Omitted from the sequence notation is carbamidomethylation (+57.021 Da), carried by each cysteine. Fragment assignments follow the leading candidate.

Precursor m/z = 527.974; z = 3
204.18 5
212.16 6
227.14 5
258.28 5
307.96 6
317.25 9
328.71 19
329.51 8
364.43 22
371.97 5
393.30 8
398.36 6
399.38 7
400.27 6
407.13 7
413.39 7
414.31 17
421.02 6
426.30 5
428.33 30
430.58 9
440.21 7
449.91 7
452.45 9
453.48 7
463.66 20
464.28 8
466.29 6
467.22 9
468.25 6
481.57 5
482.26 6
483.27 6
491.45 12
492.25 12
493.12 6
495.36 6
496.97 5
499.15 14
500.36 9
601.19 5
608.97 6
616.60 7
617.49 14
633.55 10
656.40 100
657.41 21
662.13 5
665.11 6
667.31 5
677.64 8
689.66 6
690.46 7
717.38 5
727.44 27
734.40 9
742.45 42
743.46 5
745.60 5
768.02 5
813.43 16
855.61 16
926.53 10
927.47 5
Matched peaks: 204.18 -> y2; 317.25 -> y3; 414.31 -> y4; 656.40 -> y6; 328.71 -> y6^2+; 727.44 -> y7; 364.43 -> y7^2+; 734.40 -> y13^2+; 499.15 -> b4; 855.61 -> b7; 428.33 -> b7^2+; 926.53 -> b8; 463.66 -> b8^2+; 633.55 -> b11^2+; 482.26 -> b4-NH3; 657.41 -> y6 isotope; 927.47 -> b8 isotope
Peptide: NRDIVKEALEPLGK 0.99
Calculated monoisotopic mass: 1580.8886 Da
Intensity explained: 49%
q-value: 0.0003

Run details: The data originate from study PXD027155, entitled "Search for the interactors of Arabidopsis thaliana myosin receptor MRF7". The specimen is from Arabidopsis thaliana. Recorded for this sample: strain: Col-0; material: whole seedlings; genotype: wild type; treatment: GFP-Trap pull-down; time: 2 weeks; medium: half-strength MS agar; extract: GFP-Trap co-immunoprecipitate, in-gel trypsin digest. For digestion, trypsin was used. These are CID spectra acquired on LTQ Orbitrap Velos. Expect fragment mass errors of up to 0.5 m/z.